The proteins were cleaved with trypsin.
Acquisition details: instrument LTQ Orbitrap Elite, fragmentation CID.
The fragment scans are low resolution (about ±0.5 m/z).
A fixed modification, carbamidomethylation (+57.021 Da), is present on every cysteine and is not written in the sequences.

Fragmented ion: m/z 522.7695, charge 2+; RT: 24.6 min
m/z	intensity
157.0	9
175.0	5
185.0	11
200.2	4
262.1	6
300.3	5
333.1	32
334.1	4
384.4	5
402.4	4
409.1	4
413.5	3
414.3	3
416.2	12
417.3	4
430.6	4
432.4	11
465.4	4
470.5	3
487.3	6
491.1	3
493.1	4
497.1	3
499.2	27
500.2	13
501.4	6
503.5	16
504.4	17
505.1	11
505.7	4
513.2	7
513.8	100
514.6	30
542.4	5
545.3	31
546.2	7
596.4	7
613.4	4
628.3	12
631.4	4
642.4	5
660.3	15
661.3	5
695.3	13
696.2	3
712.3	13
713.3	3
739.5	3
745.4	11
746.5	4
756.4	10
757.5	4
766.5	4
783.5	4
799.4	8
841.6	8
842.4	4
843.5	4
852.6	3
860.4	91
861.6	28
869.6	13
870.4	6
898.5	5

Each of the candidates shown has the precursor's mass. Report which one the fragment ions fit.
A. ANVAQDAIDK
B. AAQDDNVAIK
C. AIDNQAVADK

Answer C: AIDNQAVADK. In terms of matched b and y ions, the counts are 5 for A, 4 for B and 17 for C.

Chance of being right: 99%
Fragment matches:
a2	157.0
b2	185.0
y2	262.1
b3	300.3
y3	333.1
y4	432.4
y5	503.5
parent-18^2+	513.8
parent-17^2+	514.6
b5	542.4
y6	631.4
b7-17	695.3
b7-17 isotope	696.2
b7	712.3
b7 isotope	713.3
y7	745.4
y7 isotope	746.5
y8	860.4
y8 isotope	861.6
b9	898.5